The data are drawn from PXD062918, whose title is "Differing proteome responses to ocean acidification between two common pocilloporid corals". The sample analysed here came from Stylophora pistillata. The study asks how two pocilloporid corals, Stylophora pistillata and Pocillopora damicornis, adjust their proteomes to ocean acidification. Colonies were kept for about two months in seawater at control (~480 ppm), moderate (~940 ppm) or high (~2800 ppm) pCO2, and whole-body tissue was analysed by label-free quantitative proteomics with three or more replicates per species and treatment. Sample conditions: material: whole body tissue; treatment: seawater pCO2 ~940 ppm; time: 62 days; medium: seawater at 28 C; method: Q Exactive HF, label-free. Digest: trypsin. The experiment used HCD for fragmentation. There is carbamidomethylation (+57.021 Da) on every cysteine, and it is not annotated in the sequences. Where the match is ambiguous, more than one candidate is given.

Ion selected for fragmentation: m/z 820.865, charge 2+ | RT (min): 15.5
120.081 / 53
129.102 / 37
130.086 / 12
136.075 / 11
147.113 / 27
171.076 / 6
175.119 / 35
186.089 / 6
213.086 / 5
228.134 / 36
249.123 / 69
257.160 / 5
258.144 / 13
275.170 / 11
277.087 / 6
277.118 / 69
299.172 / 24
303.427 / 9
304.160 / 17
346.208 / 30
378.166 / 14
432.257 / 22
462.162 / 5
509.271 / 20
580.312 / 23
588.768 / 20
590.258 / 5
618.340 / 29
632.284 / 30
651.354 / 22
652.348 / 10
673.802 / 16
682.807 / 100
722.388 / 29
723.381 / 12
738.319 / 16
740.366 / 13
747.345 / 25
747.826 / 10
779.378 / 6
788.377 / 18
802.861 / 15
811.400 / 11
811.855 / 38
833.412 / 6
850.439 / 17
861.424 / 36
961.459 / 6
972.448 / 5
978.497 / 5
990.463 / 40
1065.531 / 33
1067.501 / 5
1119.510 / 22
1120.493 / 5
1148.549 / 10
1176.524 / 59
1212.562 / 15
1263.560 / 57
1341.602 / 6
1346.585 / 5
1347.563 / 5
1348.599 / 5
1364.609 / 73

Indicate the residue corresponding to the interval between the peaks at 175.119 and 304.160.
That is a gap of 129.041, so it matches glutamate (E) (residue mass 129.043).

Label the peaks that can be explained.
{"y11(2+)": 682.807, "y11": 1364.609, "b2": 277.118, "a2": 249.123, "y9": 1176.524, "y10": 1263.560, "immonium F": 120.081, "y7": 990.463, "parent-18(2+)": 811.855, "y6": 861.424, "y1": 175.119, "y10(2+)": 632.284, "y4": 618.340, "y8": 1119.510, "y3": 432.257, "y9(2+)": 588.768, "y2": 304.160, "y11-18(2+)": 673.802, "y12-18(2+)": 738.319, "b3": 378.166, "KE internal": 258.144, "y7-18": 972.448}

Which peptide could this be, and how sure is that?
1) FETSGEENEWKER	near certain